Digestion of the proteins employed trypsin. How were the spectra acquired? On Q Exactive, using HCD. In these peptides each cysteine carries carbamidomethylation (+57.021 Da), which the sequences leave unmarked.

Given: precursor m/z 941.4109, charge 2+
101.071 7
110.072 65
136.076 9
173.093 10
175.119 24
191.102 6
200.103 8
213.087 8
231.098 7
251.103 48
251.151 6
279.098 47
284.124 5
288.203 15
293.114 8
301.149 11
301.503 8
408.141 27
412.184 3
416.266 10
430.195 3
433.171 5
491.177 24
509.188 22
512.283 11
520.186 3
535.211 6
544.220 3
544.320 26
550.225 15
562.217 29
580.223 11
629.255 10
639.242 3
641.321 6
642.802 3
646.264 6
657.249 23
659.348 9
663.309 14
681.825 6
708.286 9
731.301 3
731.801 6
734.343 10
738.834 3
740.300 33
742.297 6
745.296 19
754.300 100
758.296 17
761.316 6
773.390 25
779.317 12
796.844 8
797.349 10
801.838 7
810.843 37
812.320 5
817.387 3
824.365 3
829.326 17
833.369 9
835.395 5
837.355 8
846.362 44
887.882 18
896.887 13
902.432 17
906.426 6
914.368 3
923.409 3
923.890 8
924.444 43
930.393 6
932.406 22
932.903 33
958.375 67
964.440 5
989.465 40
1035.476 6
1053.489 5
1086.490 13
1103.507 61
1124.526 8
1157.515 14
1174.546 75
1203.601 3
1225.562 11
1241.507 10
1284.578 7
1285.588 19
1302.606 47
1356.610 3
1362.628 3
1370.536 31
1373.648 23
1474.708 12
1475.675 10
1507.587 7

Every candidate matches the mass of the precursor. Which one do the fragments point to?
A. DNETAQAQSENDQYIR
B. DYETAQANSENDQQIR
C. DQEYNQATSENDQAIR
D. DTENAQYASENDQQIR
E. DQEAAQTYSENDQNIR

B, i.e. DYETAQANSENDQQIR. How many b and y ions match? 2 for A, 18 for B, 2 for C, 9 for D and 2 for E.

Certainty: 99%
Explained peaks: y(10) 1174.546, y(9) 1103.507, a(2) 251.103, y(11) 1302.606, b(2) 279.098, y(8) 989.465, prec-NH3²⁺ 932.903, b(5)-H2O 562.217, b(3) 408.141, y(4) 544.320, y(6) 773.390, y(1) 175.119, b(4)-H2O 491.177, y(12) 1373.648, prec-H2O²⁺ 932.406, b(4) 509.188, y(11)-NH3 1285.588, y(7) 902.432, y(2) 288.203, y(10)-NH3 1157.515, y(9)-NH3 1086.490, b(7) 779.317, b(5) 580.223, internal-TAQ 301.149, y(3) 416.266, internal-TA 173.093, b(6) 708.286, Imm-Y 136.076, y(5) 659.348, internal-ET-H2O 213.087, internal-AQ 200.103, internal-YE 293.114, internal-ET 231.098, Imm-Q 101.071, b(7)-H2O 761.316, y(11)-H2O²⁺ 642.802, internal-ETAQ 430.195, y(12)-NH3 1356.610